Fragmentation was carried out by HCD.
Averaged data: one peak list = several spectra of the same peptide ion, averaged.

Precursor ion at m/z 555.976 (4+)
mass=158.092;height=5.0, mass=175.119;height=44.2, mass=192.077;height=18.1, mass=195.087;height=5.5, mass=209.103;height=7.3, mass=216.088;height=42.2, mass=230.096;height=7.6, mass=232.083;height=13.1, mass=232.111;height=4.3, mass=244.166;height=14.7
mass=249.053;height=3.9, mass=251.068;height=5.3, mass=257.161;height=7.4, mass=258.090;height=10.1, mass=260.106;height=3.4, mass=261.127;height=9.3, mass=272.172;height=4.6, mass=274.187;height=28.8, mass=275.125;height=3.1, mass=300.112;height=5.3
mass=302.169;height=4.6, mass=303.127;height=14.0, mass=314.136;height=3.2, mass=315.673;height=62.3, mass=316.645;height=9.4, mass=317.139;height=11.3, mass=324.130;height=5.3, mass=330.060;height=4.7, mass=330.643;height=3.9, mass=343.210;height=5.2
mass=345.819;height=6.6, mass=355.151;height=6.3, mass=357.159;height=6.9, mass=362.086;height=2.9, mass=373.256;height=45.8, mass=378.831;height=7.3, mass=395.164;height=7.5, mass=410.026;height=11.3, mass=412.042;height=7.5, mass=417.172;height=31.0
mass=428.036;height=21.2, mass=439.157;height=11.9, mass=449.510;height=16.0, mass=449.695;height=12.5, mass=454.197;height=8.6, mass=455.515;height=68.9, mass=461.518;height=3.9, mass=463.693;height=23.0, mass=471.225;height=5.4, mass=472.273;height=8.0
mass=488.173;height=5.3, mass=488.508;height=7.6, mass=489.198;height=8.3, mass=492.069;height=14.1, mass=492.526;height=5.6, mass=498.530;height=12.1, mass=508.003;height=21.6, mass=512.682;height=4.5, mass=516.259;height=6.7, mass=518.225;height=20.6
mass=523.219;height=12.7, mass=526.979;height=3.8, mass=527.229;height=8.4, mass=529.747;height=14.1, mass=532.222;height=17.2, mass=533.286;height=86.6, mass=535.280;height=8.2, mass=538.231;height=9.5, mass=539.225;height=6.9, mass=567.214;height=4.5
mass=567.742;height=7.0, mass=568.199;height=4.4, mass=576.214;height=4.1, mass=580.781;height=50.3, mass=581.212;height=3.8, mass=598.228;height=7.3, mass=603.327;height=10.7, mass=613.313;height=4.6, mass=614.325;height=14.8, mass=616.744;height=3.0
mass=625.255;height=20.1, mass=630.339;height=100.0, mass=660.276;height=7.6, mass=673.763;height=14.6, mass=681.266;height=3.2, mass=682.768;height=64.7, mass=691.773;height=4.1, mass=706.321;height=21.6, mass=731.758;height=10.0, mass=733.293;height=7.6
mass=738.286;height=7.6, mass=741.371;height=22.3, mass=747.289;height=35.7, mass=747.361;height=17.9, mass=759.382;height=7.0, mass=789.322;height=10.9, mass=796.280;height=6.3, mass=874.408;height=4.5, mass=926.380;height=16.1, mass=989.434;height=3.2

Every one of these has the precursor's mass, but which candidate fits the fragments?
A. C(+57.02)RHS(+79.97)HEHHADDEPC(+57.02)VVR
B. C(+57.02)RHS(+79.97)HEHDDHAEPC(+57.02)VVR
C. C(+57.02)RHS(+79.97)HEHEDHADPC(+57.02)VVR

Option A, C(+57.02)RHS(+79.97)HEHHADDEPC(+57.02)VVR. Ion types: b and y; matched: 16 for A, 13 for B and 10 for C.

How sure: 99%
Annotated peaks: y1-NH3 158.092 | y1 175.119 | internal HA 209.103 | internal PC(+57.02)-CO 230.096 | internal C(+57.02)V-CO 232.111 | y2-NH3 257.161 | internal PC(+57.02) 258.090 | internal C(+57.02)V 260.106 | y2 274.187 | internal HH 275.125 | b2-NH3 300.112 | y5++ 315.673 | b2 317.139 | internal HAD 324.130 | b5-H3PO4++ 330.643 | internal PC(+57.02)V 357.159 | y3 373.256 | b6-H3PO4++ 395.164 | internal HADD 439.157 | b3 454.197 | b7-H3PO4++ 463.693 | b11+++ 488.173 | b11+++ isotope 488.508 | b7++ 512.682 | y4-NH3 516.259 | b4-H3PO4 523.219 | b8-H3PO4++ 532.222 | y4 533.286 | b9-H3PO4++ 567.742 | b8++ 581.212 | internal RHS(+79.97)H 598.228 | y5-NH3 613.313 | b10-H3PO4++ 625.255 | y5 630.339 | b5-H3PO4 660.276 | b11-H3PO4++ 682.768 | b11++ 731.758 | y6-H2O 741.371 | b12-H3PO4++ 747.289 | y6 759.382 | b6-H3PO4 789.322 | b12++ 796.280 | y7 874.408 | b7-H3PO4 926.380 | y8 989.434